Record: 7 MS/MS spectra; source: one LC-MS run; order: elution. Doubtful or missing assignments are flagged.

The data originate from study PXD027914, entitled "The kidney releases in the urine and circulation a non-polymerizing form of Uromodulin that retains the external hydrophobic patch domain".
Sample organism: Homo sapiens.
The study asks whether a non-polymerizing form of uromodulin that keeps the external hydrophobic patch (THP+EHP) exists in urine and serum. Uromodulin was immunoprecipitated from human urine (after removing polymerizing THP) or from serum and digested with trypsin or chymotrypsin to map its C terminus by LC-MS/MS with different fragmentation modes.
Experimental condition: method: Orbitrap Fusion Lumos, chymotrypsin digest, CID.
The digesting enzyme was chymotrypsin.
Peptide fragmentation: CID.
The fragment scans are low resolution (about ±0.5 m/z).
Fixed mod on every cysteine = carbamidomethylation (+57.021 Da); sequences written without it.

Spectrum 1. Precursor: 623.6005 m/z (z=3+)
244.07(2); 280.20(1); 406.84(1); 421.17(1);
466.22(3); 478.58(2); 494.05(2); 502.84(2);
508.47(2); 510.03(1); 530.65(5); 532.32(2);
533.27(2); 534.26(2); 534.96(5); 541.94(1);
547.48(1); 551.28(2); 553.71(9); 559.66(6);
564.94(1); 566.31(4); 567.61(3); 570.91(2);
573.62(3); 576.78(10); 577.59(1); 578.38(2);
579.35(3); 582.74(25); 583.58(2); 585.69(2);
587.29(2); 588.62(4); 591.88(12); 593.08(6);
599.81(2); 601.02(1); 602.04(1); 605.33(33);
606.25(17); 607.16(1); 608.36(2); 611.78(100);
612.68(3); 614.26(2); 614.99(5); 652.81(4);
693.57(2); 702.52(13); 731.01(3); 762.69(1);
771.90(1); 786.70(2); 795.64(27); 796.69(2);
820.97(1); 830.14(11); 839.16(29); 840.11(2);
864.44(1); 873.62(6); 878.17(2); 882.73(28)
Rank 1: GGGSSSGGHKSSSSGSVGESSS
ID confidence: secure
Observed mass: 1867.780 Da | Order taken from the database: G1-V17
Peak assignments:
- y5, 466.22
- b17++, 702.52
- b18++, 731.01
- b19++, 795.64
- b20-H2O++, 830.14
- b20++, 839.16
- b21++, 882.73

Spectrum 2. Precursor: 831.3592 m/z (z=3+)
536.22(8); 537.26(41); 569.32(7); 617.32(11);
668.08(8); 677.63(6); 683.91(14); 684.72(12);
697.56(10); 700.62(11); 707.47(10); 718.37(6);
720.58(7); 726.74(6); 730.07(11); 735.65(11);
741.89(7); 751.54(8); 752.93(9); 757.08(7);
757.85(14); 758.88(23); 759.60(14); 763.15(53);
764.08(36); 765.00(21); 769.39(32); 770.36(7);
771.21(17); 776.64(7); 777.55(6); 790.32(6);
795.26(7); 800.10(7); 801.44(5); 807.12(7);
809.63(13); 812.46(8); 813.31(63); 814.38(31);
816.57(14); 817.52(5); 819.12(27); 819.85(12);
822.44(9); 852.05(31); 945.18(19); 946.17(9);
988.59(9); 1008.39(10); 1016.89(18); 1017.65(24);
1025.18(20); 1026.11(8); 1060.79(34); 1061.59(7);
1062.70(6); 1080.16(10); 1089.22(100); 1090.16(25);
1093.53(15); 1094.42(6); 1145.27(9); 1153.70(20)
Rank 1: ASSSGYAPYPGGGEGWGGNGVGDDLY as its M+2 isotope
ID confidence: uncertain
Observed mass: 2491.056 Da (M+2 peak)
Peak assignments:
- b16++, 763.15
- b18++, 819.85

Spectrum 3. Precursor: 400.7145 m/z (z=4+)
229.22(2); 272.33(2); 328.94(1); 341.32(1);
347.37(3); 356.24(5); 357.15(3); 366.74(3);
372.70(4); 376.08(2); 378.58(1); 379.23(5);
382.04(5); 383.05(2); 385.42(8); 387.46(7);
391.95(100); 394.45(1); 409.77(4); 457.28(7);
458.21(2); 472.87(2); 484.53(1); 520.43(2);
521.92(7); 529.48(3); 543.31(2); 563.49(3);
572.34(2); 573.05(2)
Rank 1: SRIGEIKEETTSHL
ID confidence: probable
Observed mass: 1598.829 Da | Order taken from the database: S1-E5, I6-E9, S12-L14
Peak assignments:
- y3, 356.24
- b9++, 521.92
- y9++, 529.48
- b5, 543.31

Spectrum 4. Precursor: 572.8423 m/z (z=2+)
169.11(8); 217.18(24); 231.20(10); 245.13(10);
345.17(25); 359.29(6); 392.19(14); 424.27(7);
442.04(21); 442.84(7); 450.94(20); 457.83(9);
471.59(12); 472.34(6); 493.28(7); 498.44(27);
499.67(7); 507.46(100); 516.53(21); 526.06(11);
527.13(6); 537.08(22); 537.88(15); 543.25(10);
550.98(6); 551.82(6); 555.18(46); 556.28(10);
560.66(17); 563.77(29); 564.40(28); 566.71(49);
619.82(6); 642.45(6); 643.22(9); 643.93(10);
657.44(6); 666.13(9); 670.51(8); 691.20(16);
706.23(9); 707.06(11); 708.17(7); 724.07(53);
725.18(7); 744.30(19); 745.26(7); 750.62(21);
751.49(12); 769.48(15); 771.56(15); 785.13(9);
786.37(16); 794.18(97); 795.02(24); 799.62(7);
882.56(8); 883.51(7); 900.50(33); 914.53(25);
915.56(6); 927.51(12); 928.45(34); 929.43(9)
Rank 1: LMENGKIKVL
ID confidence: secure
Observed mass: 1143.670 Da | Order taken from the database: G5-I7, V9-L10
Peak assignments:
- a2, 217.18
- y2, 231.20
- b2, 245.13
- y3, 359.29
- y8++, 450.94
- b9++ or y9-H2O++, 507.46
- y9++, 516.53
- parent-H2O++, 563.77
- y6, 657.44
- b7-NH3, 769.48
- y7, 771.56
- b7, 786.37
- y8-H2O, 882.56
- y8, 900.50
- b8, 914.53
- b8 iso1, 915.56

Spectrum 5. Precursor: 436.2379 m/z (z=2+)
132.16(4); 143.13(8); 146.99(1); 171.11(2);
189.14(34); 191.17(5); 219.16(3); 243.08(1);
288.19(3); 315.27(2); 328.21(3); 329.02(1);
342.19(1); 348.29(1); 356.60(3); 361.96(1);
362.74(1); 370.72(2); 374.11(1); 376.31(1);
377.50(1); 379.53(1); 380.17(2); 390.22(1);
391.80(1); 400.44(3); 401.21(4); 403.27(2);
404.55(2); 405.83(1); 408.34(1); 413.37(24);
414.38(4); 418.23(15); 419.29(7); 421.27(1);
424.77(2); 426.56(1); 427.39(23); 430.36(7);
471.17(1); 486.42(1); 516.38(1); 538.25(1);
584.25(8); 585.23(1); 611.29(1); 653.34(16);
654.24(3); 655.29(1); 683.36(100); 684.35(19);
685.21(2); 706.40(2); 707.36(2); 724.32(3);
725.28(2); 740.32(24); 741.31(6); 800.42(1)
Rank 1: AFDHLVGL
ID confidence: secure
Observed mass: 870.461 Da | Order taken from the database: A1-F2, D3-L5
Peak assignments:
- y1, 132.16
- y2-H2O, 171.11
- y2, 189.14
- a2, 191.17
- b2, 219.16
- y3, 288.19
- parent-H2O++, 427.39
- b5, 584.25
- b5 iso1, 585.23
- y6, 653.34
- y6 iso1, 654.24
- b6, 683.36
- b6 iso1, 684.35
- b7, 740.32
- b7 iso1, 741.31

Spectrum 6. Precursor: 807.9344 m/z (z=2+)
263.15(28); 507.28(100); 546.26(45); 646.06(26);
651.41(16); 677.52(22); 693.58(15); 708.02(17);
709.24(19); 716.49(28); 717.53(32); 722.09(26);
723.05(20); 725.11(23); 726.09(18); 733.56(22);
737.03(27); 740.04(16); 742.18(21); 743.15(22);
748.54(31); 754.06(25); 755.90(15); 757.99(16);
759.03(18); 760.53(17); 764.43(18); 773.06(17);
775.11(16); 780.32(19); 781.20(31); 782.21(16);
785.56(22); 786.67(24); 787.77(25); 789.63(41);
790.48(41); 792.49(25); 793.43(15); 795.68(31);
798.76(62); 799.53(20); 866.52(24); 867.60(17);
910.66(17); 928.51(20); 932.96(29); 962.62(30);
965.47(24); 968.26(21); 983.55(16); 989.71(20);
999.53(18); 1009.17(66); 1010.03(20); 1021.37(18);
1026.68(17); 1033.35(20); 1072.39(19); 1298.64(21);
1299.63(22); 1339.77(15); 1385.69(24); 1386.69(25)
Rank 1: VAQTSTCPNLILSPL as its M+1 isotope
ID confidence: uncertain
Observed mass: 1613.854 Da (M+1 peak)
Peak assignments:
- b7, 748.54
- parent-H2O++, 798.76
- y8, 866.52
- y8 iso1, 867.60
- y9, 1026.68
- b10, 1072.39
- b12, 1298.64
- b13, 1385.69
- b13 iso1, 1386.69

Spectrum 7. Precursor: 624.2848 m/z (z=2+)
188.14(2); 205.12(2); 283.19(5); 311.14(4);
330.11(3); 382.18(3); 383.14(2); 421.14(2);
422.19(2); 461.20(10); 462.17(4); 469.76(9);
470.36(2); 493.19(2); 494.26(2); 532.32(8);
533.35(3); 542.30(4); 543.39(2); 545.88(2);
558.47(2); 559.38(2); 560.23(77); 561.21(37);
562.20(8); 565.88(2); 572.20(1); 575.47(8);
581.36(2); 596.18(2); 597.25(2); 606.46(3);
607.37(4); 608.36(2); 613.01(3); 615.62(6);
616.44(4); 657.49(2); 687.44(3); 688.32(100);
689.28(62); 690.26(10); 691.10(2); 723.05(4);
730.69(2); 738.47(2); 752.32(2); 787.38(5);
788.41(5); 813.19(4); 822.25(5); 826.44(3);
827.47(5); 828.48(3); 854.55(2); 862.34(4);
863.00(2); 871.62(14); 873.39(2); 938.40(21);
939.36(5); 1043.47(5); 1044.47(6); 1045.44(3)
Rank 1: DVDMVPSEGLW
ID confidence: secure
Observed mass: 1246.555 Da | Order taken from the database: D1-D3, P6-E8, G9-L10
Peak assignments:
- y1, 205.12
- b3, 330.11
- b4, 461.20
- b4 iso1, 462.17
- b5-H2O, 542.30
- b5-H2O iso1, 543.39
- b5, 560.23
- b5 iso1, 561.21
- y6, 688.32
- y7, 787.38
- b8, 873.39
- b10, 1043.47